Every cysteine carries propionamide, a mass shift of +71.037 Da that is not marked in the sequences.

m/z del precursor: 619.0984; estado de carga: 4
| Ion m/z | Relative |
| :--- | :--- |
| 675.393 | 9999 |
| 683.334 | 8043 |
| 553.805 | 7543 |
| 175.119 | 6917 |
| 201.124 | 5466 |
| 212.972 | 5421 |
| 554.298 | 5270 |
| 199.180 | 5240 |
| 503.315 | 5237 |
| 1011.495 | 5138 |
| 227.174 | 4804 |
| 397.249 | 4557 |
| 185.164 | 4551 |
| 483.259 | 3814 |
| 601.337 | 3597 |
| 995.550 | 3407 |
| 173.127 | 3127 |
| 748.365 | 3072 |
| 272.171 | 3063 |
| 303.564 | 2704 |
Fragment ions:
m/z 503.315: y5
m/z 995.550: y9
m/z 675.393: y12++
m/z 601.337: y22++++
m/z 483.259: b5
m/z 554.298: b6
m/z 683.334: b7
m/z 1011.495: b10
m/z 553.805: y10-NH3++
m/z 199.180: internal LL-CO
m/z 227.174: internal LL
ID: APVNTAELTNLLIQQNHIGSVIK
Chance of being right: 90%
Modifications: none
Calculated mass: 2472.3700 Da
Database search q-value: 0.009
Precursor neutral mass: 2472.364 Da
Order not shown by the fragments: P2-T5, L8-N10, L12-Q14, Q15-I18, G19-K23

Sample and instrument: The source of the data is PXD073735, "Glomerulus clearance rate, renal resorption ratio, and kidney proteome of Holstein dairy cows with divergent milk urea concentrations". The sample is from Bos taurus. Peptides were generated by digestion with trypsin. The measurements were made on Q Exactive HF.